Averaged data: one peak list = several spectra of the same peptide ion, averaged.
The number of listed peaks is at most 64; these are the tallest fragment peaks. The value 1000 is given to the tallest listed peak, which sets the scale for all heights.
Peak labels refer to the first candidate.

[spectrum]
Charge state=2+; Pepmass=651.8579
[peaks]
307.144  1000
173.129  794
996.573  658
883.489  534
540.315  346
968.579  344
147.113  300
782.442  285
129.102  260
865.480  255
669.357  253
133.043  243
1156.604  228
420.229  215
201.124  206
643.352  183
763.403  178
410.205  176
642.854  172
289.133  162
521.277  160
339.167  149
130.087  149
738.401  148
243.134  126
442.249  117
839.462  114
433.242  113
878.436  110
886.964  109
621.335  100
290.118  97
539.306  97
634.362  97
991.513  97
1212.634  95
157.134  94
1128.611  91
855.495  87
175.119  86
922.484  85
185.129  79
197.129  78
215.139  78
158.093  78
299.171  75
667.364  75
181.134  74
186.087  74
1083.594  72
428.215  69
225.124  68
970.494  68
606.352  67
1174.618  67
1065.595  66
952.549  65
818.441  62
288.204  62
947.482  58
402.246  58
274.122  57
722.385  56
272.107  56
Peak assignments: 147.11 y(1); 307.14 y(2); 420.23 y(3); 521.28 y(4); 634.36 y(5); 763.40 y(6); 878.44 y(7); 991.51 y(8); 540.32 b(4); 669.36 b(5); 782.44 b(6); 883.49 b(7); 442.25 b(7)++; 996.57 b(8); 1156.60 b(9); 129.10 y(1)-H2O; 130.09 y(1)-NH3; 289.13 y(2)-H2O; 290.12 y(2)-NH3; 865.48 b(7)-H2O; 433.24 b(7)-H2O++; 855.50 a(7); 968.58 a(8); 1128.61 a(9); 642.85 p-H2O++; 643.35 p-NH3++; 197.13 int(LT-H2O); 215.14 int(LT); 225.12 int(EL-H2O); 243.13 int(EL); 274.12 int(LC(cam)); 133.04 immonium C(cam)
Ranking:
#1 (ac)-RILDELTLC(cam)K | almost certain
Formula: C56H99N15O18S
Cleavages seen: 8 of 9

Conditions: Sample from Homo sapiens. Fragmentation by HCD.